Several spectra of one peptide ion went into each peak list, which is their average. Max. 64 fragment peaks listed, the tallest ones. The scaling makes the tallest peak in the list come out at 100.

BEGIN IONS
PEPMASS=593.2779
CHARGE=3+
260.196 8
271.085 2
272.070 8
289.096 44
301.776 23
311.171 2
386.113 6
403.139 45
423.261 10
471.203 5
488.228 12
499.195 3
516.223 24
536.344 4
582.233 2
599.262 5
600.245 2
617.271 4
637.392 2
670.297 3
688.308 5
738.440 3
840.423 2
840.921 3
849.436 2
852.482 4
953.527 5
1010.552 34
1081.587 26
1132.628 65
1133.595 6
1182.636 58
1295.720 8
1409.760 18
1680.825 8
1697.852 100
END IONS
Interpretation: C[+57.0215]QNITAGT[+79.9663]NTTLYLK (confidence 0.55); alternatively C[+57.0215]QNIT[+79.9663]AGTNTTLYLK (confidence 0.45)
The peaks do not settle the modification site.
Ion assignments (best match): 260.196 is y2, 271.085 is b2-H2O, 272.070 is b2-NH3, 289.096 is b2, 386.113 is b3-NH3, 403.139 is b3, 423.261 is y3, 488.228 is a4, 499.195 is b4-NH3, 516.223 is b4, 536.344 is y4, 599.262 is b5-H2O, 600.245 is b5-NH3, 617.271 is b5, 637.392 is y5, 670.297 is b6-H2O, 688.308 is b6, 738.440 is y6, 852.482 is y7

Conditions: organism=Escherichia coli. Fragmented using HCD.